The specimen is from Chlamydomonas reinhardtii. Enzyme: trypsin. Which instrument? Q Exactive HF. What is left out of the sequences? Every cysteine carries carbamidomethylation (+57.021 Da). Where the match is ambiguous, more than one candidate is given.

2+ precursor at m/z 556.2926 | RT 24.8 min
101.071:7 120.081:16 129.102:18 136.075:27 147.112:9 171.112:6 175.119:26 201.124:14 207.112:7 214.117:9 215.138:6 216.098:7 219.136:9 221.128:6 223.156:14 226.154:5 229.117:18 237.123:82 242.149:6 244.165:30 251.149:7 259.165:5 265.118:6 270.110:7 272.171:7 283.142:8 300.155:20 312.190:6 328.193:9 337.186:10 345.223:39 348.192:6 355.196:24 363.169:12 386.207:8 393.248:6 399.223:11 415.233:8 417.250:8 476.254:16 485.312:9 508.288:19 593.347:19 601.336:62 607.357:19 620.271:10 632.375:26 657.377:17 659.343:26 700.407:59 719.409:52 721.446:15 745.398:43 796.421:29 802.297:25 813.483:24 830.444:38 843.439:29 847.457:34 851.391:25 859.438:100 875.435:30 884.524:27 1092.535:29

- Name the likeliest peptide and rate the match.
  - TYQSFLQPK, secure, 99%

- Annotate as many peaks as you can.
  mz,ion
147.11,y1
244.17,y2
485.31,y4
632.38,y5
719.41,y6
847.46,y7
265.12,b2
129.10,y1-H2O
226.15,y2-H2O
355.20,y3-NH3
830.44,y7-NH3
415.23,y7-H2O²⁺
851.39,b7-NH3
237.12,a2
348.19,internal-SFL
101.07,immonium Q
120.08,immonium F
136.08,immonium Y